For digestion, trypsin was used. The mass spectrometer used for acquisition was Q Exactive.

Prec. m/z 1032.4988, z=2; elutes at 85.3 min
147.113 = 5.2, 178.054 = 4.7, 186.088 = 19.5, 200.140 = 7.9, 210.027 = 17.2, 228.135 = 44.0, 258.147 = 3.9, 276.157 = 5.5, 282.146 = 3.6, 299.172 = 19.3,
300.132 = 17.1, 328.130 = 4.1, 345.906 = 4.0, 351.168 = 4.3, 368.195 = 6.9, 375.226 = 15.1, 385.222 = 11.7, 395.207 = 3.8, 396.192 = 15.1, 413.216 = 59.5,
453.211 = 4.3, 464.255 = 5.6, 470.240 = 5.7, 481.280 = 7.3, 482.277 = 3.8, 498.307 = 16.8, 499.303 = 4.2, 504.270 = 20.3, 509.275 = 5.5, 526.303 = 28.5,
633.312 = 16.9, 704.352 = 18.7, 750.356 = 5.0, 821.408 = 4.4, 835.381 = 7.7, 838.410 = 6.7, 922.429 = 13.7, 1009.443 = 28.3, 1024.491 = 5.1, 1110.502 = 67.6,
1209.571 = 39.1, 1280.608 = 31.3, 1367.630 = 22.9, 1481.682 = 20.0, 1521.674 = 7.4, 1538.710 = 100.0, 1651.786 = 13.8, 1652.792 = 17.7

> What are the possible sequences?
INANIGNSAVTSSMAEEVEK (prob. 99%)

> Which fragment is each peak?
y15 (1538.710) | y10 (1110.502) | b4 (413.216) | b2 (228.135) | y11 (1209.571) | y12 (1280.608) | b5 (526.303) | y9 (1009.443) | y13 (1367.630) | y4 (504.270) | y14 (1481.682) | int NA (186.088) | b3 (299.172) | y6 (704.352) | y16 13C (1652.792) | int NAN (300.132) | y5 (633.312) | a5 (498.307) | y3 (375.226) | b4-NH3 (396.192) | y16 (1651.786) | y8 (922.429) | a4 (385.222) | a2 (200.140) | y7 (835.381) | y15-NH3 (1521.674) | b9-NH3 (838.410) | y2 (276.157) | b5-NH3 (509.275) | y1 (147.113) | y2-H2O (258.147) | b4-H2O (395.207) | b3-NH3 (282.146)

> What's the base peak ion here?
mz=1538.710; ion=y15; description=the last 15 residues (GNSAVTSSMAEEVEK), charge 1+

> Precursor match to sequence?
By calculation the m/z is 1032.4993, which means an error of -0.5 ppm.

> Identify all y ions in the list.
y1, y2, y3, y4, y5, y6, y7, y8, y9, y10, y11, y12, y13, y14, y15 and y16.